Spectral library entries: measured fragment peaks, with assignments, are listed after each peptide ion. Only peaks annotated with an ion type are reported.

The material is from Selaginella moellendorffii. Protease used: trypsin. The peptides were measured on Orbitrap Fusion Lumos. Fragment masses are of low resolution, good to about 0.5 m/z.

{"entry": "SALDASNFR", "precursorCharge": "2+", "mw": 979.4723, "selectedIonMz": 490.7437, "peak_list": [
  {"x": 482.06, "intensity": 100.00, "ion": "precursor-H2O++"},
  {"x": 411.92, "intensity": 66.94, "ion": "y7++"},
  {"x": 709.55, "intensity": 58.45, "ion": "y6"},
  {"x": 523.40, "intensity": 44.41, "ion": "y4"},
  {"x": 594.43, "intensity": 39.09, "ion": "y5"},
  {"x": 822.57, "intensity": 37.26, "ion": "y7"},
  {"x": 447.40, "intensity": 27.81, "ion": "y8++"},
  {"x": 458.37, "intensity": 25.71, "ion": "b5"},
  {"x": 710.54, "intensity": 18.99, "ion": "y6 isotope"},
  {"x": 387.31, "intensity": 17.87, "ion": "b4"},
  {"x": 823.63, "intensity": 17.68, "ion": "y7 isotope"},
  {"x": 272.23, "intensity": 12.18, "ion": "b3"},
  {"x": 595.45, "intensity": 11.99, "ion": "y5 isotope"}
]}
Chance of being right: 99%